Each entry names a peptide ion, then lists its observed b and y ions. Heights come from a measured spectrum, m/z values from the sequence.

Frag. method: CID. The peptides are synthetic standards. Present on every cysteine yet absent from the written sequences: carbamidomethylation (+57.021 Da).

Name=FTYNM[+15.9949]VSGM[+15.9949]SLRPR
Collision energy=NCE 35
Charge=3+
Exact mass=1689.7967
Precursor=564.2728
# mass	int	assignment
175.119	1	y1
249.123	8	b2
271.182	1	y4^2
272.172	1	y2
314.698	1	y5^2
388.216	1	y6^2
412.187	1	b3
416.727	4	y7^2
428.273	2	y3
460.243	20	y8^2
509.777	13	y9^2
526.230	3	b4
541.357	2	y4
583.294	12	y10^2
628.389	1	y5
640.316	32	y11^2
673.265	3	b5
710.323	1	b12^2
721.848	100	y12^2
758.850	1	b13^2
772.333	19	b6
772.371	19	y13^2
775.424	1	y6
832.446	1	y7
859.365	1	b7
916.387	1	b8
919.478	1	y8
1018.546	1	y9
1063.422	1	b9
1150.454	1	b10
//

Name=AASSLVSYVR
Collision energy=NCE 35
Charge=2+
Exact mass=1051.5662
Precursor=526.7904
# mass	int	assignment
175.119	8	y1
230.114	2	b3
274.187	11	y2
312.179	1	y5^2
317.146	2	b4
368.721	1	y6^2
412.237	25	y7^2
430.230	40	b5
437.251	26	y3
455.753	17	y8^2
491.272	1	y9^2
524.283	1	y4
616.330	11	b7
623.351	100	y5
736.435	14	y6
779.393	4	b8
823.467	8	y7
878.462	6	b9
910.499	18	y8
981.536	1	y9
//

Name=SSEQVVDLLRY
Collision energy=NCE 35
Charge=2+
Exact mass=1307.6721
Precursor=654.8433
# mass	int	assignment
304.114	1	b3
338.182	20	y2
340.192	1	y5^2
389.727	1	y6^2
432.173	3	b4
439.261	1	y7^2
451.266	8	y3
503.290	2	y8^2
531.241	11	b5
564.306	100	b10^2
564.350	100	y4
567.811	3	y9^2
611.327	1	y10^2
630.309	10	b6
679.377	17	y5
745.336	3	b7
778.446	21	y6
858.420	5	b8
877.514	7	y7
971.504	17	b9
1005.573	3	y8
1127.605	5	b10
1134.615	1	y9
//

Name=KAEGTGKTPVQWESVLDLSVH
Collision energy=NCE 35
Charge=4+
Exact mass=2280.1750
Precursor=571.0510
# mass	int	assignment
200.139	1	b2
224.794	1	b7^3
228.134	1	y4^2
244.129	1	b5^2
255.145	3	y2
285.648	2	y5^2
290.828	1	b9^3
323.850	1	b10^3
329.182	1	b3
336.687	1	b7^2
342.177	26	y3
342.190	26	y6^2
366.536	1	b11^3
386.203	1	b4
387.211	1	b8^2
391.724	2	y7^2
428.563	2	b12^3
435.240	2	y8^2
435.738	2	b9^2
455.261	14	y4
471.577	3	b13^3
485.272	2	b10^2
487.251	1	b5
499.761	2	y9^2
500.588	8	b14^3
533.611	6	b15^3
544.273	1	b6
549.301	7	b11^2
579.977	1	y15^3
592.801	1	y10^2
609.648	7	b17^3
632.667	1	y17^3
642.341	7	b12^2
651.674	1	y18^3
672.367	1	b7
676.353	8	b19^3
683.372	32	y6
694.688	1	y19^3
706.862	10	b13^2
718.367	1	y20^3
750.378	23	b14^2
754.891	1	y13^2
773.415	1	b8
782.441	2	y7
799.912	100	b15^2
805.415	1	y14^2
856.454	6	b16^2
869.462	6	y15^2
869.473	6	y8
870.468	3	b9
897.973	1	y16^2
913.968	15	b17^2
948.497	1	y17^2
969.536	1	b10
970.510	1	b18^2
977.007	1	y18^2
998.515	1	y9
1041.529	1	y19^2
1097.595	1	b11
1184.595	1	y10
//